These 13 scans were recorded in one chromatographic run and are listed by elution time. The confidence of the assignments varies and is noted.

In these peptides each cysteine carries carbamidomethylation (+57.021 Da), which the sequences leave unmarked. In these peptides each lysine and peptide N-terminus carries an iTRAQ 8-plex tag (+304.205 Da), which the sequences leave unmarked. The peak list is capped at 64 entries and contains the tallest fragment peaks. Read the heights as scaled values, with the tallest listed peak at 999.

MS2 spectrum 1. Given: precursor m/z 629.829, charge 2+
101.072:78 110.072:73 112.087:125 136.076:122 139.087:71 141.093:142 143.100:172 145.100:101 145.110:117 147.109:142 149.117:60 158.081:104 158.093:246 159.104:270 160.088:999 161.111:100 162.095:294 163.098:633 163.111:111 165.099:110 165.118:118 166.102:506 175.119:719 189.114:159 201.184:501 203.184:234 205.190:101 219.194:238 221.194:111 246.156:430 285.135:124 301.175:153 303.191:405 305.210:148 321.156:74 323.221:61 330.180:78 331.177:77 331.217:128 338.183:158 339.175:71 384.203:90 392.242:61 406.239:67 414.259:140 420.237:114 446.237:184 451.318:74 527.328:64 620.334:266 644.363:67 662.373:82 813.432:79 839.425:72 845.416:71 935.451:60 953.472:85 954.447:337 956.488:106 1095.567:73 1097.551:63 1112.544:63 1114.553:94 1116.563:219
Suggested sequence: SQAAMQYR
Match probability: 0.65
Measured neutral mass: 1257.643 Da
Fragment annotation: 101.072 immonium Q, 112.087 immonium R-NH3, 136.076 immonium Y, 158.093 y(1)-NH3, 175.119 y(1), 305.210 cleaved tag, 321.156 y(2)-NH3, 338.183 y(2), 392.242 b(1), 644.363 b(4)-H2O, 662.373 b(4)

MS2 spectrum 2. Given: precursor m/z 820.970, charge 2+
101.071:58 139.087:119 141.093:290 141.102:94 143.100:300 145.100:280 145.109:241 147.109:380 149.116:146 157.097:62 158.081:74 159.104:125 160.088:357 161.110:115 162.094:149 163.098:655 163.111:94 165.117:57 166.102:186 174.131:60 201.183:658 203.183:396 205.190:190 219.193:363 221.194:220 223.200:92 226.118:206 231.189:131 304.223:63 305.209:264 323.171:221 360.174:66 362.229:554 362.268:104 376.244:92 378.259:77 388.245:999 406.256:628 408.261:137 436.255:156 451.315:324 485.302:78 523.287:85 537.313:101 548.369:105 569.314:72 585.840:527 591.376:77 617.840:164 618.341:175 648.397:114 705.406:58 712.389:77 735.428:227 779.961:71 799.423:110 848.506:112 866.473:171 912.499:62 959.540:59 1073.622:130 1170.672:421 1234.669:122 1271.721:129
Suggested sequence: TPPQISGGM(ox)K picked at isotope +1
Match probability: 0.85
PTMs: oxidation on M9; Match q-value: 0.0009; Protein: Bicarbonate transport system ATP-binding protein (MAE_20020, B0JXJ7); Protein positions: 150-159; Measured neutral mass: 1639.925 Da (M+1 peak); Order not shown by the fragments: P3-Q4, G7-M9
Fragment annotation: 101.071 immonium Q, 305.209 cleaved tag, 378.259 a(1), 406.256 b(1), 451.315 y(1), 485.302 b(2)-H2O, 537.313 y(8)-CH4SO++, 569.314 y(8)++, 585.840 y(9)-CH4SO++, 591.376 y(3)-CH4SO, 617.840 y(9)++, 618.341 y(9)++ M+1, 648.397 y(4)-CH4SO, 712.389 y(4), 735.428 y(5)-CH4SO, 799.423 y(5), 848.506 y(6)-CH4SO, 912.499 y(6), 1073.622 y(8)-CH4SO, 1170.672 y(9)-CH4SO, 1234.669 y(9)

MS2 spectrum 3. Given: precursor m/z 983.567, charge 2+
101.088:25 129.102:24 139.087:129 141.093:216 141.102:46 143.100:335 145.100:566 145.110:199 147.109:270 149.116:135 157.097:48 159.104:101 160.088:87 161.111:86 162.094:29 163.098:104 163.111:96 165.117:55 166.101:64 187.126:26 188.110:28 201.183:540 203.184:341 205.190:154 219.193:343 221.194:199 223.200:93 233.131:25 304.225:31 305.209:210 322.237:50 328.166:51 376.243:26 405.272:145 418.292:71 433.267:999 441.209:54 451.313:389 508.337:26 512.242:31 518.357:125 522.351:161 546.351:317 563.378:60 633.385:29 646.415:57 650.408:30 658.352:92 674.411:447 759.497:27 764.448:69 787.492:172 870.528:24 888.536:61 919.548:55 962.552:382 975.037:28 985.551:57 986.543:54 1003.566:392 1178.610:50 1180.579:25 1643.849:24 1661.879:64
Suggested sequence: QLQITDPTNQAK picked at isotope +1
Match probability: 0.99
PTMs: only the fixed ones; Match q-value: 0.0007; Protein: ATP phosphoribosyltransferase (hisG, B0JK88); Protein positions: 36-47; Measured neutral mass: 1965.119 Da (M+1 peak); Order not shown by the fragments: P7-T8
Fragment annotation: 305.209 cleaved tag, 405.272 a(1), 433.267 b(1), 451.313 y(1), 512.242 internal PTNQA, 518.357 a(2), 522.351 y(2), 546.351 b(2), 633.385 y(3)-NH3, 646.415 a(3), 650.408 y(3), 674.411 b(3), 759.497 a(4), 764.448 y(4), 787.492 b(4), 870.528 b(5)-H2O, 888.536 b(5), 962.552 y(6), 985.551 b(6)-H2O, 986.543 b(6)-NH3, 1003.566 b(6), 1178.610 y(8)

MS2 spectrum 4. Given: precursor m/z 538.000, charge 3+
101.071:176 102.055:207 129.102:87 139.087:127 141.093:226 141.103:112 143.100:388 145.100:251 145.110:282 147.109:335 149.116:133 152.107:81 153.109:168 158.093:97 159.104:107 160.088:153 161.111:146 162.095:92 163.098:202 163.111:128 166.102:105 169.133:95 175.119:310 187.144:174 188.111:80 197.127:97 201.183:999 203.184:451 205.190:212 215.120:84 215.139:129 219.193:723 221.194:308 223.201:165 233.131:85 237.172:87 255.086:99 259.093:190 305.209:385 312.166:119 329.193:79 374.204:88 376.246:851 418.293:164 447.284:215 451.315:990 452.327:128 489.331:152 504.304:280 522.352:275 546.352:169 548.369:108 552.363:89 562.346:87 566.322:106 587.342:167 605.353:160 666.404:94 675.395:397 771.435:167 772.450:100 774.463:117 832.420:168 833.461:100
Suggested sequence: AQTIDLTLK picked at isotope +1
Match probability: 0.99
PTMs: only the fixed ones; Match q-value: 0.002; Protein: Uncharacterized protein (MAE_45800, B0JUF4); Protein positions: 120-128; Measured neutral mass: 1610.978 Da (M+1 peak); Order not shown by the fragments: L6-L8
Fragment annotation: 101.071 immonium Q, 305.209 cleaved tag, 376.246 b(1), 447.284 y(5)++, 451.315 y(1), 504.304 b(2), 587.342 b(3)-H2O, 605.353 b(3), 833.461 b(5)

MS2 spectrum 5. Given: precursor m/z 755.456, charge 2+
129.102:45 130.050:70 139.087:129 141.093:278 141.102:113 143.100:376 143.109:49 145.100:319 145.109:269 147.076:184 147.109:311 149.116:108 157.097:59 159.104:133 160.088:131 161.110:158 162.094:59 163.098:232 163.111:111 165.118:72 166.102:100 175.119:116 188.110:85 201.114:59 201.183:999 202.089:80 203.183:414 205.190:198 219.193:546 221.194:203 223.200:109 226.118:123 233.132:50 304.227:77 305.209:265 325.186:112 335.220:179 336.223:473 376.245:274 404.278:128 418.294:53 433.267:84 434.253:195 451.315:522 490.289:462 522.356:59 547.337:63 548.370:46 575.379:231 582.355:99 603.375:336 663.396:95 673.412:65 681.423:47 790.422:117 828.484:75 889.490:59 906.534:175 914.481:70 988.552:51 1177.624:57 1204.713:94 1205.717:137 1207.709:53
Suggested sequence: AGGIPQVMK picked at isotope +1
Match probability: 0.99
PTMs: only the fixed ones; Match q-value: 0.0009; Protein: Dihydroxy-acid dehydratase (ilvD, B0JJP7); Protein positions: 321-329; Measured neutral mass: 1508.897 Da (M+1 peak); Order not shown by the fragments: P5-Q6
Fragment annotation: 305.209 cleaved tag, 376.245 b(1), 433.267 b(2), 451.315 y(1), 490.289 b(3), 575.379 a(4), 582.355 y(2), 603.375 b(4), 681.423 y(3), 828.484 b(6), 906.534 y(5)

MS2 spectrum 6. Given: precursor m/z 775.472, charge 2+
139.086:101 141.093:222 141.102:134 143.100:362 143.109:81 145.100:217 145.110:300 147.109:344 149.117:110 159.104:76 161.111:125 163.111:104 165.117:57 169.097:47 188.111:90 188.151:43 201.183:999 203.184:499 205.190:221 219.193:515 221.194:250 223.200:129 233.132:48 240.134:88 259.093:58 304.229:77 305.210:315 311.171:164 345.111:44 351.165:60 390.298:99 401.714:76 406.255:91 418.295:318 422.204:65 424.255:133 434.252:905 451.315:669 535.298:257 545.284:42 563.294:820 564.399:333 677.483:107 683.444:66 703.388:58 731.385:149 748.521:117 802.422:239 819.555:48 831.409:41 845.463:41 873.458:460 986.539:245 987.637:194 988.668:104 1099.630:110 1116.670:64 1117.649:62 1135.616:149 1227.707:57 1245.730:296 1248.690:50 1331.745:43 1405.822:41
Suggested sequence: EEPAAAILK
Match probability: 0.99
PTMs: only the fixed ones; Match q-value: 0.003; Protein: Bifunctional purine biosynthesis protein PurH (purH, B0JL55); Protein positions: 266-274; Measured neutral mass: 1548.929 Da; Cleavage: one end was not made by the enzyme; Order not shown by the fragments: P3-A4
Fragment annotation: 240.134 internal PAA, 305.210 cleaved tag, 311.171 internal PAAA, 406.255 a(1), 424.255 internal PAAAI, 434.252 b(1), 451.315 y(1), 535.298 a(2), 545.284 b(2)-H2O, 563.294 b(2), 564.399 y(2), 677.483 y(3), 703.388 a(4), 731.385 b(4), 748.521 y(4), 802.422 b(5), 819.555 y(5), 845.463 a(6), 873.458 b(6), 986.539 b(7), 987.637 y(7), 1099.630 b(8)

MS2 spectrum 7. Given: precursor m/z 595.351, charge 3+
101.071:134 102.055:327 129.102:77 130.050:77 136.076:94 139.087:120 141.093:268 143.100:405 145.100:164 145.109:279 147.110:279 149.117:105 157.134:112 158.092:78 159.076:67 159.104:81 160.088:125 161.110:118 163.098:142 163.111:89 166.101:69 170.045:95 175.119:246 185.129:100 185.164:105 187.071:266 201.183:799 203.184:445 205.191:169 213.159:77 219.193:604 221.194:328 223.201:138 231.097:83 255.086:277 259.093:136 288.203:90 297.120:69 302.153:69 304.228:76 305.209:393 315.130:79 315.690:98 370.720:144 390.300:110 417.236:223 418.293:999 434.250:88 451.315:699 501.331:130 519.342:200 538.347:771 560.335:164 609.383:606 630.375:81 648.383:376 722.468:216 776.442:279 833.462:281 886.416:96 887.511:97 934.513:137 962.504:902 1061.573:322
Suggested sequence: ITEQGEVLASK picked at isotope +1
Match probability: 0.99
PTMs: only the fixed ones; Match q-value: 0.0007; Protein: Phosphoenolpyruvate carboxylase (ppc, B0JPY0); Protein positions: 729-739; Measured neutral mass: 1783.031 Da (M+1 peak); Order not shown by the fragments: none
Fragment annotation: 101.071 immonium Q, 102.055 immonium E, 157.134 internal LA-CO, 159.076 internal AS, 185.129 internal LA, 185.164 internal VL-CO, 187.071 internal GE, 213.159 internal VL, 231.097 internal TE, 297.120 internal EQG-H2O, 305.209 cleaved tag, 315.130 internal EQG, 390.300 a(1), 418.293 b(1), 451.315 y(1), 501.331 b(2)-H2O, 519.342 b(2), 538.347 y(2), 609.383 y(3), 630.375 b(3)-H2O, 648.383 b(3), 722.468 y(4), 776.442 b(4), 833.462 b(5), 934.513 a(6), 962.504 b(6), 1061.573 b(7)

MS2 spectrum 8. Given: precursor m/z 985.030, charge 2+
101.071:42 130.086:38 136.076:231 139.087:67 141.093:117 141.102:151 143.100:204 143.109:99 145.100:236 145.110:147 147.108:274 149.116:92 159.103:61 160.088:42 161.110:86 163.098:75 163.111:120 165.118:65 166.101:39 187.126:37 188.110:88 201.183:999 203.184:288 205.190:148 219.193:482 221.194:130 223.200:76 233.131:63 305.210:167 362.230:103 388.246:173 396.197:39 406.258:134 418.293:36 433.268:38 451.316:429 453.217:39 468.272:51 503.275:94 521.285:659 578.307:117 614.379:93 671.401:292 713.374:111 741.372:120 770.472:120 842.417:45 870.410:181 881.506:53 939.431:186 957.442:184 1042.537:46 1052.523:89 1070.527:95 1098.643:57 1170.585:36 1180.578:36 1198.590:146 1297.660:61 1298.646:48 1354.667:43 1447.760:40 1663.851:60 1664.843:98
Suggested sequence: TDGYESIQVGYK picked at isotope +1
Match probability: 0.99
PTMs: only the fixed ones; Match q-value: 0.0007; Protein: Large ribosomal subunit protein uL3 (rplC, B0JI03); Protein positions: 44-55; Measured neutral mass: 1968.045 Da (M+1 peak); Order not shown by the fragments: none
Fragment annotation: 101.071 immonium Q, 136.076 immonium Y, 305.210 cleaved tag, 406.258 b(1), 451.316 y(1), 503.275 b(2)-H2O, 521.285 b(2), 578.307 b(3), 614.379 y(2), 671.401 y(3), 713.374 a(4), 741.372 b(4), 770.472 y(4), 842.417 a(5), 870.410 b(5), 881.506 y(5)-NH3, 939.431 b(6)-H2O, 957.442 b(6), 1042.537 a(7), 1052.523 b(7)-H2O, 1070.527 b(7), 1098.643 y(7), 1170.585 a(8), 1180.578 b(8)-H2O, 1198.590 b(8), 1297.660 b(9), 1354.667 b(10), 1447.760 y(10)

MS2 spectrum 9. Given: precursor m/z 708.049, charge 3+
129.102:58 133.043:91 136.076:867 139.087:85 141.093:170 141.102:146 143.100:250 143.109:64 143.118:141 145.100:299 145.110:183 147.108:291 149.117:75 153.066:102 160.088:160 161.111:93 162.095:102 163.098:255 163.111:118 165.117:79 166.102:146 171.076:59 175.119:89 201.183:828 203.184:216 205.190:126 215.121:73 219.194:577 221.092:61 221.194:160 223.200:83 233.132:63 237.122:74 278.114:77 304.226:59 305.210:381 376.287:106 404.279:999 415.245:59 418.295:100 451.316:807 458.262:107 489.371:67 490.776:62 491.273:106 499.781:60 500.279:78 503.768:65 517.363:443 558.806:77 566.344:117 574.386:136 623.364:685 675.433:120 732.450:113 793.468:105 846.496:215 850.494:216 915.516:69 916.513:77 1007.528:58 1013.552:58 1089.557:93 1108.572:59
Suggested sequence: VLGTGNCTYGGIGDK picked at isotope +2
Match probability: 0.99
PTMs: only the fixed ones; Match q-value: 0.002; Protein: Large ribosomal subunit protein uL14 (rplN, B0JHZ3); Protein positions: 24-38; Measured neutral mass: 2121.125 Da (M+2 peak); Order not shown by the fragments: C7-T8, G11-I12
Fragment annotation: 133.043 immonium C(cam), 136.076 immonium Y, 221.092 internal YG, 278.114 internal YGG, 305.210 cleaved tag, 376.287 a(1), 404.279 b(1), 451.316 y(1), 489.371 a(2), 517.363 b(2), 566.344 y(2), 574.386 b(3), 623.364 y(3), 675.433 b(4), 732.450 b(5), 793.468 y(5), 846.496 b(6), 850.494 y(6), 1013.552 y(7), 1089.557 b(8)-H2O

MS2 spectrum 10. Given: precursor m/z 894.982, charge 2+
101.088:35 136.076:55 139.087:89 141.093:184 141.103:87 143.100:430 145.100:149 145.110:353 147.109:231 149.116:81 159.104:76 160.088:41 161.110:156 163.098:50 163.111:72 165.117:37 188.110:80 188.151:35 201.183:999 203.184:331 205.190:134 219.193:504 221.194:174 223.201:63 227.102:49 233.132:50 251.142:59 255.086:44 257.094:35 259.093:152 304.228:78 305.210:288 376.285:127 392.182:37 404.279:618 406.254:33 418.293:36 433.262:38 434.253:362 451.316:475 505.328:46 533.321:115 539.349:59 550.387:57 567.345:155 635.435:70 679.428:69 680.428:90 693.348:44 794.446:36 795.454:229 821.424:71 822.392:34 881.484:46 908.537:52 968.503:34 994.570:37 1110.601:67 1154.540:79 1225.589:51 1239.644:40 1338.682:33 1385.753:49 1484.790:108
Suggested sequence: EVCQ(deam)FANALK
Match probability: 0.85
Alternative assignments: EVCQFAN(deam)ALK 0.10
PTMs: deamidation on Q4; Protein: Acetyl-coenzyme A synthetase (acsA, B0JJ36); Protein positions: 123-132; Measured neutral mass: 1787.949 Da; Order not shown by the fragments: F5-N7, A8-L9
Fragment annotation, taking the likeliest candidate: 305.210 cleaved tag, 406.254 a(1), 434.253 b(1), 451.316 y(1), 505.328 a(2), 533.321 b(2), 635.435 y(3), 693.348 b(3), 822.392 b(4), 1154.540 b(7)

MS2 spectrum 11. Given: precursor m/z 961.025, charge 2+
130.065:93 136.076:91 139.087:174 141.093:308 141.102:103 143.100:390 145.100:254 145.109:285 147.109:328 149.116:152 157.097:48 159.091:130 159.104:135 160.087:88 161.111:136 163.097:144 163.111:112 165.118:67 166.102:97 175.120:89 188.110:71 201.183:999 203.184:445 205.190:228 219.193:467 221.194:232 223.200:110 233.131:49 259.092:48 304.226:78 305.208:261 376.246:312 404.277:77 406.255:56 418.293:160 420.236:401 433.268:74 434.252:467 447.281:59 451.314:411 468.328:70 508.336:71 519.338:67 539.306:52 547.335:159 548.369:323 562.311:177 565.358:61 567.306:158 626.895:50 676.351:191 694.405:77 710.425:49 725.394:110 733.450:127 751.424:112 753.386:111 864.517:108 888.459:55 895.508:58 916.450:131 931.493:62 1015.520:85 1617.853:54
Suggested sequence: DFWYVATPANK picked at isotope +1
Match probability: 0.99
PTMs: only the fixed ones; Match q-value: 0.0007; Protein: Rieske 2Fe-2S family protein (MAE_47040, B0JUS8); Protein positions: 7-17; Measured neutral mass: 1920.035 Da (M+1 peak); Order not shown by the fragments: A6-T7, P8-A9
Fragment annotation: 136.076 immonium Y, 159.091 immonium W, 420.236 b(1), 451.314 y(1), 539.306 a(2), 565.358 y(2), 567.306 b(2), 725.394 a(3), 733.450 y(4), 753.386 b(3), 888.459 a(4), 916.450 b(4), 1015.520 b(5)

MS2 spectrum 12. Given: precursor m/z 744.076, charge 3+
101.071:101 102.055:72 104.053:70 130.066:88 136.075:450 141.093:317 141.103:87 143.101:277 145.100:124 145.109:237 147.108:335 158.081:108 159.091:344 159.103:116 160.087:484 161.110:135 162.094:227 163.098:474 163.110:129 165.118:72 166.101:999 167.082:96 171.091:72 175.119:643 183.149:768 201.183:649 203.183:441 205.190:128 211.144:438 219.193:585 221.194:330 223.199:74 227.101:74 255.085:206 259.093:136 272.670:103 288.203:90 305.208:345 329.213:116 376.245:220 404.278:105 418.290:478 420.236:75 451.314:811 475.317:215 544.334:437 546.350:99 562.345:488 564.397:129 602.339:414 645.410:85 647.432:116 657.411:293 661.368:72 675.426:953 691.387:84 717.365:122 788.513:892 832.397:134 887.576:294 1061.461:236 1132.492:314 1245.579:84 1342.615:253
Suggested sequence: AVSLLVPLANDDDWQLR picked at isotope +1
Match probability: 0.99
PTMs: only the fixed ones; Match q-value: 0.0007; Protein: Phycocyanin alpha phycocyanobilin lyase related protein (nblB, B0JU62); Protein positions: 164-180; Measured neutral mass: 2229.206 Da (M+1 peak); Order not shown by the fragments: N10-D11, W14-Q15
Fragment annotation: 101.071 immonium Q, 159.091 immonium W, 175.119 y(1), 288.203 y(2), 376.245 b(1), 475.317 b(2), 544.334 b(3)-H2O, 562.345 b(3), 602.339 y(4), 647.432 a(4), 657.411 b(4)-H2O, 675.426 b(4), 717.365 y(5), 788.513 b(5), 832.397 y(6), 887.576 b(6), 1061.461 y(8), 1132.492 y(9), 1245.579 y(10), 1342.615 y(11)

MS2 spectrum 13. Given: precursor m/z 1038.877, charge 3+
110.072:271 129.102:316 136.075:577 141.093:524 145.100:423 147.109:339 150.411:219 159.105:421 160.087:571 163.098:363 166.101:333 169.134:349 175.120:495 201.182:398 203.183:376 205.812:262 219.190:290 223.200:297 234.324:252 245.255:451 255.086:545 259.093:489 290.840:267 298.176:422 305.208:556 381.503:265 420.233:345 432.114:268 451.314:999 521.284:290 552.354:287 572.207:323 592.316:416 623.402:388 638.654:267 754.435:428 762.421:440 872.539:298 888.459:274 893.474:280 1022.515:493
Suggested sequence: DTALGMEFITPVFYDGQGIMATK picked at isotope +1
Match probability: 0.90
PTMs: only the fixed ones; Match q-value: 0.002; Protein: Amino acid transport system substrate-binding protein (MAE_57080, B0JHW8); Protein positions: 124-146; Measured neutral mass: 3113.609 Da (M+1 peak); Order not shown by the fragments: L4-G5, F8-I19
Fragment annotation: 136.075 immonium Y, 298.176 internal TPV, 305.208 cleaved tag, 420.233 b(1), 451.314 y(1), 521.284 b(2), 552.354 y(2), 592.316 b(3), 623.402 y(3), 754.435 y(4), 762.421 b(5), 893.474 b(6), 1022.515 b(7)

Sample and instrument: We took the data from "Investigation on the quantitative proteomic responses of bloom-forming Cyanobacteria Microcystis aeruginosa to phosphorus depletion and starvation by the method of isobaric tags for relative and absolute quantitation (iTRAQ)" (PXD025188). Sample: Microcystis aeruginosa. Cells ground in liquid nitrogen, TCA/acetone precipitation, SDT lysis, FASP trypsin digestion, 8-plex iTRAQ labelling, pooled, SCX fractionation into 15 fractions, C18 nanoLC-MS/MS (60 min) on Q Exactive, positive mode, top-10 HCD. Sample conditions: strain: FACHB-905; material: cells; medium: BG-11 with varied phosphorus; time: 7 days; mixed conditions: phosphorus 5.4 mg/L (2 replicates), 0.054 mg/L (3 replicates), 0 mg/L (3 replicates); fraction: SCX fraction 6. The protein sample was treated with trypsin for digestion. Instrument used: Q Exactive HF. Fragmentation used: HCD.